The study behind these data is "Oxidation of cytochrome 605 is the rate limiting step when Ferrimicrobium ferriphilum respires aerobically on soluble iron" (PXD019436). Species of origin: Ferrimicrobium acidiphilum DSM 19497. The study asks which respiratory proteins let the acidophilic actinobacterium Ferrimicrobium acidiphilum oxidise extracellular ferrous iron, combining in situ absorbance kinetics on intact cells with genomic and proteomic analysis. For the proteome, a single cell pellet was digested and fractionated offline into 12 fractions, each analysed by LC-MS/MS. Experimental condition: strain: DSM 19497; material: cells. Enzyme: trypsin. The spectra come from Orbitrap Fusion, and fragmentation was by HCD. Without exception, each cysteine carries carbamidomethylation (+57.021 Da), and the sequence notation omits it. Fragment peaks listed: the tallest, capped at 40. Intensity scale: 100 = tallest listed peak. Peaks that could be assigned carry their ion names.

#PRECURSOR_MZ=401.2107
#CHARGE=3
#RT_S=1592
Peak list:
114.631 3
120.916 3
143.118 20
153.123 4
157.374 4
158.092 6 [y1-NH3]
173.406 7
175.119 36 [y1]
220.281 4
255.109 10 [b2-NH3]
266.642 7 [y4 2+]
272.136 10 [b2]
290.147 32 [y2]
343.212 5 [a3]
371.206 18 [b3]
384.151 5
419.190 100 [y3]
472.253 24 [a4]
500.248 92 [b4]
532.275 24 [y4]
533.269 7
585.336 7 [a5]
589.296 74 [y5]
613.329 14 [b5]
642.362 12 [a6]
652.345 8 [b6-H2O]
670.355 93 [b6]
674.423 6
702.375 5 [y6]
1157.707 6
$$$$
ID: DRVELGIEDR
Estimated confidence: 0.99
Alternative assignments: none found
Mods: none; Calculated monoisotopic mass: 1200.6099 Da; Mass error: +0.3 ppm; Intensity explained: 89%; Backbone bonds with an ion: 8 of 9; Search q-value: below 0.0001; Residues the ladder does not order: D1-R2